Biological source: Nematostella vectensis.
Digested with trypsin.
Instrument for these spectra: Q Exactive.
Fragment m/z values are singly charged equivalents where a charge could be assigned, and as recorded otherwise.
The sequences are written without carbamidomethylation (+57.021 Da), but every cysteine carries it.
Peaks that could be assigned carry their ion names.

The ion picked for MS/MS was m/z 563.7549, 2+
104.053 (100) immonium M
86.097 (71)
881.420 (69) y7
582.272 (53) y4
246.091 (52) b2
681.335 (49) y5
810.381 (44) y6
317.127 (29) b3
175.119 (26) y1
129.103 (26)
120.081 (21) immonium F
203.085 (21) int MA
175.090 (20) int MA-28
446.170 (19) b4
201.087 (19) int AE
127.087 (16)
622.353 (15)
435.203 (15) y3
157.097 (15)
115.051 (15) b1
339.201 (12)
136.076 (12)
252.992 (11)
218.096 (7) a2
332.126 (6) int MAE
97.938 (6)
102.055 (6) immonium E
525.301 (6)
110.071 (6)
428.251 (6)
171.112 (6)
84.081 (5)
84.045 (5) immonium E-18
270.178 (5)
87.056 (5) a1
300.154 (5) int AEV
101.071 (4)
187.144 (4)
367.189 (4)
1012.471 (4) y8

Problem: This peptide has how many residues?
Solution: It contains 9 residues.

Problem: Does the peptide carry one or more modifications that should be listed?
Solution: Yes. What should be reported: carbamylation on the N-terminus.

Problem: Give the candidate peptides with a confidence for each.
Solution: (+43.01)-AMAEVFMER
Match probability: 0.90
Other candidates: none

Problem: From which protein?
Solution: Serine hydroxymethyltransferase (NEMVEDRAFT_v1g129467, A7SS63), residues 326 to 334.

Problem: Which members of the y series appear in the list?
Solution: y1, y3, y4, y5, y6, y7 and y8.